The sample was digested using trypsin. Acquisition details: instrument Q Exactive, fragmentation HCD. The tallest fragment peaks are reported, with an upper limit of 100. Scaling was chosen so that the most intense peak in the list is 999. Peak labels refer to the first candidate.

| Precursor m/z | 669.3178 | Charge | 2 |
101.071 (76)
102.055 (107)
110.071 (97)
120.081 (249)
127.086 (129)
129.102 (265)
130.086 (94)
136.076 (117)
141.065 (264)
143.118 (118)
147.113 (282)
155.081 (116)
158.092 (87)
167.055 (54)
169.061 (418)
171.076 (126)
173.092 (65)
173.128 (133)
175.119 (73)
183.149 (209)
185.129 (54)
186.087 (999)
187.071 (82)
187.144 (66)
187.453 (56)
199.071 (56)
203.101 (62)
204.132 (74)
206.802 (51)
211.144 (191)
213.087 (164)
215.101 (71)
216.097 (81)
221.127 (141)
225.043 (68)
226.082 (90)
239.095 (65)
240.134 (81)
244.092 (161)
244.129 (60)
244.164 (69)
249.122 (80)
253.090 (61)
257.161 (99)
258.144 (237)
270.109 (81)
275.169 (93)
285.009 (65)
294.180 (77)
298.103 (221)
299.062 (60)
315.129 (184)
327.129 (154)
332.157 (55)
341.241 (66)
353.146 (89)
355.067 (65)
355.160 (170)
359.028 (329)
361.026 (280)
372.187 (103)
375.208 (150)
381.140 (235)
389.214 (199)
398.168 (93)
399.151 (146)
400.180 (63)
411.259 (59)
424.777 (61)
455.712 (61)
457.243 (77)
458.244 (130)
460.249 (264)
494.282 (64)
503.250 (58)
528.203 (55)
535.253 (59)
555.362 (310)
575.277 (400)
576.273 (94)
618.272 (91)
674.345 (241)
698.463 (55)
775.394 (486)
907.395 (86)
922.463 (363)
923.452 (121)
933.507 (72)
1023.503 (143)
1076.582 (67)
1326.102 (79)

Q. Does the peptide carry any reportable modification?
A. Modifications to report: none.

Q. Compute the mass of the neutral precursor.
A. 1336.621 Da, i.e. (m/z − 1.00728) × 2.

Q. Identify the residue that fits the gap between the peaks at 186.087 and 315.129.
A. Spacing 129.042 -> glutamate (E), residue mass 129.043.

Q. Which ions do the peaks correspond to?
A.
y1	147.113
y2	275.169
y3	389.214
y4	460.249
y5	575.277
y6	674.345
y7	775.394
y8	922.463
y9	1023.503
b2	186.087
b3	315.129
y1-H2O	129.102
y1-NH3	130.086
y2-H2O	257.161
y2-NH3	258.144
y3-NH3	372.187
y9-H2O^2+	503.250
b2-NH3	169.061
b3-NH3	298.103
b4-H2O	398.168
b4-NH3	399.151
a2	158.092
int DA	187.071
int VD	215.101
int NE-CO	216.097
int TF-CO	221.127
int NE-H2O	226.082
int NE	244.092
int TF	249.122
int VDAN	400.180
Imm-Q	101.071
Imm-E	102.055
Imm-F	120.081

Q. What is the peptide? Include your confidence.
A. ANETFTVDANQK - very high